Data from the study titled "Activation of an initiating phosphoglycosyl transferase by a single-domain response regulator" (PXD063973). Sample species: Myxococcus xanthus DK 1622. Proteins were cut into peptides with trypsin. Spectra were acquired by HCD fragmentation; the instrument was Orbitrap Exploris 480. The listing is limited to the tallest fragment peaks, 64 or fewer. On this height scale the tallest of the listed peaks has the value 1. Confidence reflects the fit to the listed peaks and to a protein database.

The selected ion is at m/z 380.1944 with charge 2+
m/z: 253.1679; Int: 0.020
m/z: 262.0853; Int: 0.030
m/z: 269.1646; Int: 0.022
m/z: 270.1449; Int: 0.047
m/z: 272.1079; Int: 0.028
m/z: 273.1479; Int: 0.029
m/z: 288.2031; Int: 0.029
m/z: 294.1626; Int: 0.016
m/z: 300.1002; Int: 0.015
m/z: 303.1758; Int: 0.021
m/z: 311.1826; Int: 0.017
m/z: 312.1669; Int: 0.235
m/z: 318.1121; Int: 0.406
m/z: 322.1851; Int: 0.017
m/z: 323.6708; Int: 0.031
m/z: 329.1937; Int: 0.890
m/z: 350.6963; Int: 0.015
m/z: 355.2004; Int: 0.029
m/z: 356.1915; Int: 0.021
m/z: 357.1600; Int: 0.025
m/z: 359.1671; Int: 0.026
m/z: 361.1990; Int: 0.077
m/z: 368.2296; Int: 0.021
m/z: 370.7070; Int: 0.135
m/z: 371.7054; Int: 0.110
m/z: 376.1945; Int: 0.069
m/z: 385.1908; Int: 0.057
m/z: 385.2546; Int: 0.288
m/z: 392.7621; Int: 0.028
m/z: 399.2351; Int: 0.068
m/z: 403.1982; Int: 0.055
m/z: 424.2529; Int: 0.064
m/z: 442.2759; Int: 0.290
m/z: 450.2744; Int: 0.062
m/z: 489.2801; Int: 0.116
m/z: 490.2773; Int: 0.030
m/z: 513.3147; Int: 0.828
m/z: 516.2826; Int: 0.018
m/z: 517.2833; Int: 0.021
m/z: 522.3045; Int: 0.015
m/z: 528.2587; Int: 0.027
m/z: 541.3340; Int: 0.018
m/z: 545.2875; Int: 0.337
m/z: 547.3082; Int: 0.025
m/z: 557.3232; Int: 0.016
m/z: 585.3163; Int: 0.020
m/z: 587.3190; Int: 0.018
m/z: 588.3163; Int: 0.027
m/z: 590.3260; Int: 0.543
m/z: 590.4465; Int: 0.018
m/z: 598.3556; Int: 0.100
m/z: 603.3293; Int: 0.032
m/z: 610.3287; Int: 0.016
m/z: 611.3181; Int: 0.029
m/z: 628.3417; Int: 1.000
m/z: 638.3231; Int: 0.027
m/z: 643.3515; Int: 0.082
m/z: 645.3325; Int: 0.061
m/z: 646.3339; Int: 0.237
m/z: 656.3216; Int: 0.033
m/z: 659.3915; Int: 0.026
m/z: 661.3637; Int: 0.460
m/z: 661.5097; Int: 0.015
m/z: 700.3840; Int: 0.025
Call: MDALPGR
Reliability: high
Modifications: none | Precursor error: -0.3 ppm | Backbone bonds with an ion: 4 of 6 | Neutral mass: 758.374 Da | Order not shown by the fragments: P5-R7
Fragment matches: 329.1937 is y3, 442.2759 is y4, 513.3147 is y5, 628.3417 is y6, 318.1121 is b3, 311.1826 is y3-H2O, 312.1669 is y3-NH3, 610.3287 is y6-H2O, 611.3181 is y6-NH3, 300.1002 is b3-H2O